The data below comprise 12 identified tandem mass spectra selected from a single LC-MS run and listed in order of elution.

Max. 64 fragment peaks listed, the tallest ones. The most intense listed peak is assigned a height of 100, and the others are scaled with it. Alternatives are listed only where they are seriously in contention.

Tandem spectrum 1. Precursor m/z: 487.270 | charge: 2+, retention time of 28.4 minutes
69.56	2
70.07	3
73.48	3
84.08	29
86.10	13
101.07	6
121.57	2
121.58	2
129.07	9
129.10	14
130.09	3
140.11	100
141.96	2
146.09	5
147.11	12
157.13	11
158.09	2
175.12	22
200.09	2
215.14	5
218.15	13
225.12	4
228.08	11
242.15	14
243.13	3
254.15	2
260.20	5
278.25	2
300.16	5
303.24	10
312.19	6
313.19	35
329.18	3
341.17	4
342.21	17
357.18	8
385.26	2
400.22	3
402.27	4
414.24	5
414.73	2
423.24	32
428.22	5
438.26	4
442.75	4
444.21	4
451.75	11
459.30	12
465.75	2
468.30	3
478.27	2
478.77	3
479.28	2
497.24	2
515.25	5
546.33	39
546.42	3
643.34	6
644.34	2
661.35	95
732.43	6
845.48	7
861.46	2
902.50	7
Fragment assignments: y1+ +K 147.11 | y2+ +A 218.15 | y3+ +K[+56.0262] 402.27 | y4+ +G 459.30 | y5+ +S 546.33 | y6+ +D 661.35 | y7+ +K[+56.0262] 845.48 | y7++ 423.24 | y8+ +G 902.50 | y8++ 451.75 | b2+ +AG 129.07 | b3+ +K[+56.0262] 313.19 | b4+ +D 428.22 | b5+ +S 515.25 | y1-H2O+ 129.10 | y1-NH3+ 130.09 | y6-H2O+ 643.34 | y6-NH3+ 644.34 | y7-H2O++ 414.24 | y7-NH3++ 414.73 | y8-H2O++ 442.75 | b5-H2O+ 497.24 | a2+ 101.07 | a4+ 400.22 | precursor-H2O++ 478.27 | internal-GK[+56.0262] 242.15 | internal-K[+56.0262]D 300.16 | internal-SGK[+56.0262] 329.18 | internal-GK[+56.0262]D 357.18 | internal-GK[+56.0262]DS 444.21 | imm. K-NH3 84.08
Proposed sequence: AGK[+56.0262]DSGK[+56.0262]AK
Match confidence: 90%

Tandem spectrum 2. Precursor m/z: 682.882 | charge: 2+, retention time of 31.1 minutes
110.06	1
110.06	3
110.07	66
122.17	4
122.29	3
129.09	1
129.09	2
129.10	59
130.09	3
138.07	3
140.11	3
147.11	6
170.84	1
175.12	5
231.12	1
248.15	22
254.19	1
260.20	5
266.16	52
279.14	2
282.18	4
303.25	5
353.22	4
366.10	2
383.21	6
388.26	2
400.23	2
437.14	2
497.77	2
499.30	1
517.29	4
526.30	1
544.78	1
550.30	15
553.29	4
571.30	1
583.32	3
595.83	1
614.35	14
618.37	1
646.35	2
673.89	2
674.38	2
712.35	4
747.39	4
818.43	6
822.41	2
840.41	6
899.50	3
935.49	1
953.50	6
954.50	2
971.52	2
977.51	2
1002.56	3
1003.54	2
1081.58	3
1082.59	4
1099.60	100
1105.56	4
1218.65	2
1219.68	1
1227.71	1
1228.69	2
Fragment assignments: y1+ +K 147.11 | y2+ +L 260.20 | y3+ +Q 388.26 | y4+ +E 517.29 | y5+ +E 646.35 | y6+ +T 747.39 | y7+ +A 818.43 | y8+ +K[+56.0262] 1002.56 | y9+ +P 1099.60 | y9++ 550.30 | y10+ +K 1227.71 | y10++ 614.35 | b2+ +HK 266.16 | b5+ +PK[+56.0262]A 618.37 | b8+ +TEE 977.51 | b9+ +Q 1105.56 | b9++ 553.29 | b10+ +L 1218.65 | y1-H2O+ 129.10 | y1-NH3+ 130.09 | b2-H2O+ 248.15 | precursor-H2O++ 673.89 | precursor-NH3++ 674.38 | internal-PK[+56.0262]-CO 254.19 | internal-PK[+56.0262] 282.18 | internal-PK[+56.0262]A 353.22 | internal-PK[+56.0262]ATEE 712.35 | imm. H 110.07
Proposed sequence: HKPK[+56.0262]ATEEQLK
Match confidence: 90%

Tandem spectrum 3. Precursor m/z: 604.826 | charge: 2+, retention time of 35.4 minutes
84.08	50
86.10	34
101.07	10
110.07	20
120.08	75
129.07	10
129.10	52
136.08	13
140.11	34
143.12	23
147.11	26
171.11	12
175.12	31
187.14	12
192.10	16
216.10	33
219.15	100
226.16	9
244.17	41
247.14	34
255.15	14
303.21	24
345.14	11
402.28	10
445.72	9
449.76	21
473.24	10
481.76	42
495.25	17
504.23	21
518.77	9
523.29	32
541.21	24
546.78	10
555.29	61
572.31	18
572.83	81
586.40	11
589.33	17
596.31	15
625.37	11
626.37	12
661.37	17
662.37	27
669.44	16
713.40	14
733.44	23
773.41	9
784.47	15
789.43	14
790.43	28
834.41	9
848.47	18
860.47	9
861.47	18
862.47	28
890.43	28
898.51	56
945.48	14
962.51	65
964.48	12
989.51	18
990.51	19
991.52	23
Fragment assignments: y1+ +K 147.11 | y2+ +R 303.21 | y3+ +V 402.28 | y4+ +K[+56.0262] 586.40 | y5+ +M[+15.9949] 733.44 | y6+ +D 848.47 | y7+ +N 962.51 | y7++ 481.76 | y8++ +F 555.29 | b2+ +VF 247.14 | y1-H2O+ 129.10 | y5-CH4SO+ 669.44 | y6-CH4SO+ 784.47 | y7-CH4SO+ 898.51 | y7-NH3+ 945.48 | y7-CH4SO++ 449.76 | y7-NH3++ 473.24 | y8-CH4SO++ 523.29 | y8-NH3++ 546.78 | a2+ 219.15 | precursor-CH4SO++ 572.83 | precursor-NH3++ 596.31 | imm. K-NH3 84.08 | imm. F 120.08
Proposed sequence: VFNDM[+15.9949]K[+56.0262]VRK
Match confidence: 90%

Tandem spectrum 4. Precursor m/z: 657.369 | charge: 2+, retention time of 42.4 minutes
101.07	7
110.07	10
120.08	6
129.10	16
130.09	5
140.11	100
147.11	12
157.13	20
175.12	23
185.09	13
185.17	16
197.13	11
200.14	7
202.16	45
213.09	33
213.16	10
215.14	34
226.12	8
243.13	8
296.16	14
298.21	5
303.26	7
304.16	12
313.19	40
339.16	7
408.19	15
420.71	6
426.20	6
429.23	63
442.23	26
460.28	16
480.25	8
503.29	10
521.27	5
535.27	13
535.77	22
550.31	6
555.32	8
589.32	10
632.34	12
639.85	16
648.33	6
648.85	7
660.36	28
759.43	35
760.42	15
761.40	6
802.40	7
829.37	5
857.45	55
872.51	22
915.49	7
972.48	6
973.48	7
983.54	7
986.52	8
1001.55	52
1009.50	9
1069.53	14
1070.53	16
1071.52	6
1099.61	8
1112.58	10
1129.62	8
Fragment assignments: y1+ +K 147.11 | y3+ +K[+56.0262]E 460.28 | y4+ +E 589.32 | y5+ +A 660.36 | y6+ +V 759.43 | y7+ +I 872.51 | y8+ +E 1001.55 | y9+ +Q 1129.62 | b2+ +K[+56.0262]Q 313.19 | b3+ +E 442.23 | b4+ +I 555.32 | y1-H2O+ 129.10 | y1-NH3+ 130.09 | y8-H2O+ 983.54 | y9-NH3+ 1112.58 | b2-NH3+ 296.16 | a1+ 157.13 | imm. Q 101.07
Proposed sequence: K[+56.0262]QEIVAEK[+56.0262]EK
Match confidence: 90%

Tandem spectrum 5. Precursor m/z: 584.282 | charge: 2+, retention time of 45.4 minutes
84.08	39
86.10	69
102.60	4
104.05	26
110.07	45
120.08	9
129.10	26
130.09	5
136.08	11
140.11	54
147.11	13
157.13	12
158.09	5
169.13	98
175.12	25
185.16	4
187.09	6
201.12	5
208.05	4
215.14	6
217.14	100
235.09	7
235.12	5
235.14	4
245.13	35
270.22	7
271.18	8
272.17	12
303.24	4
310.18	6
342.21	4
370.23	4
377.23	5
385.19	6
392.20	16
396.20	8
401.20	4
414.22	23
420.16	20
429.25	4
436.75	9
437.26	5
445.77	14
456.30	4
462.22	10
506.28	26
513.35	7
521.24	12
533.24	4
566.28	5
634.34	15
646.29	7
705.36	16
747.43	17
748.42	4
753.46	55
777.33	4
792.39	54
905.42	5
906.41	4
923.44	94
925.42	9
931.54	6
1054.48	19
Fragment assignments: y1+ +K 147.11 | y3+ +NM 392.20 | y4+ +E 521.24 | y5+ +K[+56.0262] 705.36 | y6+ +S 792.39 | y7+ +M 923.44 | y7++ 462.22 | y8+ +M 1054.48 | b2+ +LM 245.13 | y1-H2O+ 129.10 | y1-NH3+ 130.09 | y7-H2O+ 905.42 | y7-NH3+ 906.41 | a2+ 217.14 | internal-SK[+56.0262]E 401.20 | imm. K-NH3 84.08 | imm. L/I 86.10 | imm. M 104.05
Proposed sequence: LMMSK[+56.0262]ENMK
Match confidence: 90%

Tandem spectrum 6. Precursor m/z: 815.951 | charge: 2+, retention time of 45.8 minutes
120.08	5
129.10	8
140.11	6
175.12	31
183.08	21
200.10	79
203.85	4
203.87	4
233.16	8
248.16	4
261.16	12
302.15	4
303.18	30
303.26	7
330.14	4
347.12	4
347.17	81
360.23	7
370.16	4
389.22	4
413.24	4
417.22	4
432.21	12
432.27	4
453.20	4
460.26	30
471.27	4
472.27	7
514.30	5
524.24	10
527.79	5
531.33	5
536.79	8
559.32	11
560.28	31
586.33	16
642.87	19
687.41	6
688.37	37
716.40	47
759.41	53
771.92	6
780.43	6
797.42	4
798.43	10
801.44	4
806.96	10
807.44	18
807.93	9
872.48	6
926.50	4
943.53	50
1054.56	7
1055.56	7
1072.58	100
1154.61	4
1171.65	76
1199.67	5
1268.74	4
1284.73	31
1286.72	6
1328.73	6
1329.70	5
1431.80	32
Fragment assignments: y1+ +R 175.12 | y2+ +Q 303.18 | y4+ +QE 560.28 | y6+ +AK 759.41 | y8+ +EK[+56.0262] 1072.58 | y8++ 536.79 | y9+ +V 1171.65 | y9++ 586.33 | y10+ +L 1284.73 | y10++ 642.87 | y11+ +F 1431.80 | y11++ 716.40 | y12++ +Q 780.43 | b2+ +AQ 200.10 | b3+ +F 347.17 | b4+ +L 460.26 | b5+ +V 559.32 | b6+ +E 688.37 | b7+ +K[+56.0262] 872.48 | b8+ +A 943.53 | b8++ 472.27 | b10+ +KQ 1199.67 | b11+ +E 1328.73 | y8-H2O+ 1054.56 | y8-NH3+ 1055.56 | y8-H2O++ 527.79 | y9-NH3+ 1154.61 | y12-NH3++ 771.92 | b2-NH3+ 183.08 | b3-NH3+ 330.14 | b8-NH3+ 926.50 | a5+ 531.33 | precursor-H2O++ 806.96 | precursor-NH3++ 807.44 | internal-FL-CO 233.16 | internal-FL 261.16 | internal-FLV 360.23 | internal-QFL 389.22 | internal-VEK[+56.0262] 413.24 | imm. F 120.08
Proposed sequence: AQFLVEK[+56.0262]AKQEQR
Match confidence: 90%

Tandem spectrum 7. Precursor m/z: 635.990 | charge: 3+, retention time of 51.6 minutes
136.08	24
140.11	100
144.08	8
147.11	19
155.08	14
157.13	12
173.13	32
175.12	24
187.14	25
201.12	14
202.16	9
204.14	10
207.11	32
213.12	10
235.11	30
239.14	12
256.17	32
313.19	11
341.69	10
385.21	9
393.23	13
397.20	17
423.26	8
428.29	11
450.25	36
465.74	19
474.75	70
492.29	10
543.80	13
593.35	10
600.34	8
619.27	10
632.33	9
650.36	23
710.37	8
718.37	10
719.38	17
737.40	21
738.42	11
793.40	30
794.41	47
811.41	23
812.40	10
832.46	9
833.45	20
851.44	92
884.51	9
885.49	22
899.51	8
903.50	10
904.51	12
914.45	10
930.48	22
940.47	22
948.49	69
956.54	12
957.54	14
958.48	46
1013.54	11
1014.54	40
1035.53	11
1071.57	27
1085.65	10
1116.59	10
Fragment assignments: y1+ +R 175.12 | y3+ +FA 393.23 | y4+ +V 492.29 | y5+ +T 593.35 | y6+ +G 650.36 | y7+ +S 737.40 | y8+ +G 794.41 | y9+ +G 851.44 | y10+ +P 948.49 | y10++ 474.75 | b2+ +K[+56.0262]Q 313.19 | b3+ +H 450.25 | b5+ +PY 710.37 | b6+ +T 811.41 | b7+ +F 958.48 | y7-H2O+ 719.38 | y10-H2O+ 930.48 | y10-H2O++ 465.74 | b6-H2O+ 793.40 | b6-H2O++ 397.20 | b7-H2O+ 940.47 | a1+ 157.13 | internal-PG 155.08 | internal-TV-CO 173.13 | internal-TV 201.12 | imm. Y 136.08
Proposed sequence: K[+56.0262]QHPYTFPGGSGTVFAR
Match confidence: 90%

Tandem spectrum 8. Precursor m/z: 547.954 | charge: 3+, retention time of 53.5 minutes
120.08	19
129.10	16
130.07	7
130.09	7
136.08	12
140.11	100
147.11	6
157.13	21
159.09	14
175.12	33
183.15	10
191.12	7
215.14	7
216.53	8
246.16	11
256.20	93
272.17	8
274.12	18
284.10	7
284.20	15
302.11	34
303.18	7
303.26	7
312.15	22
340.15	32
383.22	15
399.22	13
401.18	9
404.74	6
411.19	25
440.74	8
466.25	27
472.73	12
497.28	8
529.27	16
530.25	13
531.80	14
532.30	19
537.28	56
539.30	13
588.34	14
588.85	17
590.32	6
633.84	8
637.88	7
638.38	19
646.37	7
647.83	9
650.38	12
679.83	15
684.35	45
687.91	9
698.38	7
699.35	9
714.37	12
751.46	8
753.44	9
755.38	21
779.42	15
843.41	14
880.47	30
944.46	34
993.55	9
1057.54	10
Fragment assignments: y1+ +R 175.12 | y2+ +A 246.16 | y3+ +H 383.22 | y4+ +M[+15.9949] 530.25 | y5+ +K[+56.0262] 714.37 | y6+ +E 843.41 | y7+ +T 944.46 | y7++ 472.73 | y8+ +L 1057.54 | y8++ 529.27 | y10++ +DW 679.83 | b2+ +K[+56.0262]V 284.20 | b3+ +D 399.22 | b5+ +WL 698.38 | y5-CH4SO+ 650.38 | y7-CH4SO+ 880.47 | y7-CH4SO++ 440.74 | y8-CH4SO+ 993.55 | y8-CH4SO++ 497.28 | a1+ 157.13 | a2+ 256.20 | internal-VDW 401.18 | imm. W 159.09
Proposed sequence: K[+56.0262]VDWLTEK[+56.0262]M[+15.9949]HAR
Match confidence: 85%

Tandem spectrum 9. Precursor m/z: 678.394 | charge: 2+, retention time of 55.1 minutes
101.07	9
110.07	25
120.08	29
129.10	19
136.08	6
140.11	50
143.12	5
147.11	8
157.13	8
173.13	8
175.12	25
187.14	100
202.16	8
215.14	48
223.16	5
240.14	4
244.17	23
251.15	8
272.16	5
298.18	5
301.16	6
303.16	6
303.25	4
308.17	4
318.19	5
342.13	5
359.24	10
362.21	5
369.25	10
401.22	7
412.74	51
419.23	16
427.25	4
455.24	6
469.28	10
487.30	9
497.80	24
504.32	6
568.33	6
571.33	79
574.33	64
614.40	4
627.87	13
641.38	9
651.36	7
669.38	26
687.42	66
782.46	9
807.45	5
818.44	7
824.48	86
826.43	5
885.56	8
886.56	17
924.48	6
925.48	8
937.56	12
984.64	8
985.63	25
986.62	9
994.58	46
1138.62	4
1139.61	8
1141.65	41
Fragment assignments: y1+ +R 175.12 | y2+ +K[+56.0262] 359.24 | y3+ +Q 487.30 | y4+ +S 574.33 | y5+ +L 687.42 | y6+ +H 824.48 | y6++ 412.74 | y7+ +L 937.56 | y7++ 469.28 | y8+ +G 994.58 | y8++ 497.80 | y9+ +F 1141.65 | y9++ 571.33 | y10++ +L 627.87 | b2+ +TL 215.14 | b3+ +F 362.21 | b4+ +G 419.23 | b7+ +LHL 782.46 | y6-NH3+ 807.45 | b4-H2O+ 401.22 | b6-H2O+ 651.36 | a2+ 187.14 | internal-LH-CO 223.16 | internal-LH 251.15 | internal-GLH 308.17 | internal-FGLH 455.24 | imm. Q 101.07 | imm. H 110.07 | imm. F 120.08
Proposed sequence: TLFGLHLSQK[+56.0262]R
Match confidence: 90%

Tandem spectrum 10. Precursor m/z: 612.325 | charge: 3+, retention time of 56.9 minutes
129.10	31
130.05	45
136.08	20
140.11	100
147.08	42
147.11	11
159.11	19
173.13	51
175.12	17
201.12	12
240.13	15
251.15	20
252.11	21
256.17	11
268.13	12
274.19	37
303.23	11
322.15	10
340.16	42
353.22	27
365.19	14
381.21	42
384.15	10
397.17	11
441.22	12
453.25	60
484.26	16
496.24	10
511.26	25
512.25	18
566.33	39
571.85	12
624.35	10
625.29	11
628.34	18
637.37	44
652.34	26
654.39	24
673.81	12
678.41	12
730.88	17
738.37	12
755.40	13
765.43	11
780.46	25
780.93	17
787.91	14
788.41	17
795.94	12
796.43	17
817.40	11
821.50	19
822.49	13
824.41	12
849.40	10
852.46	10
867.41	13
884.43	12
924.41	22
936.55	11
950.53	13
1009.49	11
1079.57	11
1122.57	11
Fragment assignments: y1+ +Q 147.08 | y4+ +HNL 511.26 | y5+ +I 624.35 | y6+ +M 755.40 | y7+ +E 884.43 | b3+ +TTH 340.16 | b4+ +L 453.25 | b5+ +I 566.33 | b6+ +A 637.37 | b7+ +K[+56.0262] 821.50 | b8+ +E 950.53 | b9+ +E 1079.57 | b12++ +MIH 730.88 | b13++ +N 787.91 | y1-NH3+ 130.05 | y6-NH3+ 738.37 | y7-NH3+ 867.41 | b3-H2O+ 322.15 | internal-IHN 365.19 | internal-MIHN 496.24 | b13++ isotope 788.41
Proposed sequence: TTHLIAK[+56.0262]EEMIHNLQ isolated at M+1
Match confidence: 90%

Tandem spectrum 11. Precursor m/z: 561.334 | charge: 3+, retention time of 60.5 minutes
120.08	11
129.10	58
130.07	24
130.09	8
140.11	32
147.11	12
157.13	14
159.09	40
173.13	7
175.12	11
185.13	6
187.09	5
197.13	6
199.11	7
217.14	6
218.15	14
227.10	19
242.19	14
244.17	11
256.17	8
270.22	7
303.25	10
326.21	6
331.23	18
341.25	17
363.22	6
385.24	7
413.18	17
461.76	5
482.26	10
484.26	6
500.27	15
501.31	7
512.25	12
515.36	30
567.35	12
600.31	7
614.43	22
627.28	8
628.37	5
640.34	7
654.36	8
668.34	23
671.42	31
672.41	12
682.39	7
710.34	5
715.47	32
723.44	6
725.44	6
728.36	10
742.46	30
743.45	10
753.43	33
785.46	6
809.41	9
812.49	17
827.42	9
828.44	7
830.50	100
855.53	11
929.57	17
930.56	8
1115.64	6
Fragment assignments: y1+ +K 147.11 | y2+ +A 218.15 | y3+ +L 331.23 | y4+ +K[+56.0262] 515.36 | y5+ +V 614.43 | y6+ +T 715.47 | y7+ +D 830.50 | y8+ +V 929.57 | y9+ +W 1115.64 | b2+ +LK 242.19 | b3+ +V 341.25 | b5+ +PE 567.35 | b6+ +W 753.43 | y1-H2O+ 129.10 | y1-NH3+ 130.09 | y7-H2O+ 812.49 | a6+ 725.44 | internal-LA-CO 157.13 | internal-LA 185.13 | internal-VP 197.13 | internal-PE-CO 199.11 | internal-PE 227.10 | internal-TVK[+56.0262] 385.24 | internal-PEW 413.18 | internal-DTVK[+56.0262] 500.27 | internal-VPEW 512.25 | internal-PEWVD 627.28 | imm. W 159.09
Proposed sequence: LKVPEWVDTVK[+56.0262]LAK
Match confidence: 90%

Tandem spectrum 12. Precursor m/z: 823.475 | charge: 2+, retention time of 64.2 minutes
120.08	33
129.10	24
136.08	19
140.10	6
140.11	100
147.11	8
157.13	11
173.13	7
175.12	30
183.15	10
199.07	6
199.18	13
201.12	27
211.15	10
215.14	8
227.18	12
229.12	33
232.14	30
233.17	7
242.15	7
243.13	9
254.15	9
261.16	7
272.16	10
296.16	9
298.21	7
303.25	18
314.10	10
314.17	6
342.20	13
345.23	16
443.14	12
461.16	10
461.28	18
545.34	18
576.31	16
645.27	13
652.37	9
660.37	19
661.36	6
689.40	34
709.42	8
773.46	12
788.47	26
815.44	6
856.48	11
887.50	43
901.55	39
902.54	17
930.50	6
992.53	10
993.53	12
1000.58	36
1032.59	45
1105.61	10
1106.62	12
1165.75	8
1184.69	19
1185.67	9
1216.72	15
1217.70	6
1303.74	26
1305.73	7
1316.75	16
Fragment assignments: y1+ +R 175.12 | y4+ +ASK 461.28 | y5+ +D 576.31 | y6+ +I 689.40 | y7+ +V 788.47 | y8+ +L 901.55 | y9+ +M 1032.59 | y10+ +K[+56.0262] 1216.72 | y11+ +S 1303.74 | y11++ 652.37 | b2+ +DL 229.12 | b3+ +L 342.20 | a2+ 201.12
Proposed sequence: DLLSK[+56.0262]MLVIDASKR isolated at M+1
Match confidence: 90%

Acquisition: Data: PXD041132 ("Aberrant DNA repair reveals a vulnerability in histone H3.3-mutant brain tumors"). The sample material stems from Homo sapiens. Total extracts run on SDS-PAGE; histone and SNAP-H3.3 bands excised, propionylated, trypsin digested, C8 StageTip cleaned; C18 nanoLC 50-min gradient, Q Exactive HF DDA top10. Conditions of this sample: strain: U2OS; material: cells (histone gel bands from total extract). The digest was prepared with trypsin. The spectra come from Q Exactive HF, and fragmentation was by HCD.